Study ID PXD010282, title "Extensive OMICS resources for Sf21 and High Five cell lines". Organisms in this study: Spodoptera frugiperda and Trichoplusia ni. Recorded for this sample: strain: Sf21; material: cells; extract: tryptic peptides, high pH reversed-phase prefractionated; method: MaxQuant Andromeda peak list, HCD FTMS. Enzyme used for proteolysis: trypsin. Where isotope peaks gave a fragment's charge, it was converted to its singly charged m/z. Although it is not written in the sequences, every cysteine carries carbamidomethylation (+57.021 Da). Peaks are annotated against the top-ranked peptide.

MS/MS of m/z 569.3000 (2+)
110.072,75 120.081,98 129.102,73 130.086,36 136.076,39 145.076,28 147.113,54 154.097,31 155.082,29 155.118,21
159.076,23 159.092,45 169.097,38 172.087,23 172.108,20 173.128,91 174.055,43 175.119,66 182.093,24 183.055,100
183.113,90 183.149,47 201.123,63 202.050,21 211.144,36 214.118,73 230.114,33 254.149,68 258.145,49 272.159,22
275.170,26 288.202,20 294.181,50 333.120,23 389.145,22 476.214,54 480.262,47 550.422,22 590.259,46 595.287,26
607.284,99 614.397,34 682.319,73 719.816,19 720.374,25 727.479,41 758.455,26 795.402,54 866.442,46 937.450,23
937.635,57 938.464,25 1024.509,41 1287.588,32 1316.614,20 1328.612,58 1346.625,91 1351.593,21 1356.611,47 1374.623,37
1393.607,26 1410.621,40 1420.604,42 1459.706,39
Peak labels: 120.081: immonium F, 129.102: y1-H2O, 130.086: y1-NH3, 147.113: y1, 159.092: immonium W, 173.128: a2, 183.113: b2-H2O, 201.123: b2, 230.114: internal SAA, 254.149: b3-H2O, 272.159: b3, 294.181: y2, 389.145: internal SDW, 480.262: y3, 595.287: y4, 682.319: y5, 795.402: y6, 866.442: y7, 1024.509: y9
Shortlist:
* LSAALSDWFK | 99%
Mods: none | Chemical formula: C54H80N12O15 | Monoisotopic mass: 1136.5866 Da | Precursor mass error: -1.0 ppm | Explained intensity: 37% | Bond coverage: 9 of 9 | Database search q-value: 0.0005 | Protein: Uncharacterized protein LOC118279355 (LOC118279355, A0A9R0DI96) | Location: 20-29 | Taxon: Spodoptera frugiperda | Measured neutral mass: 1136.585 Da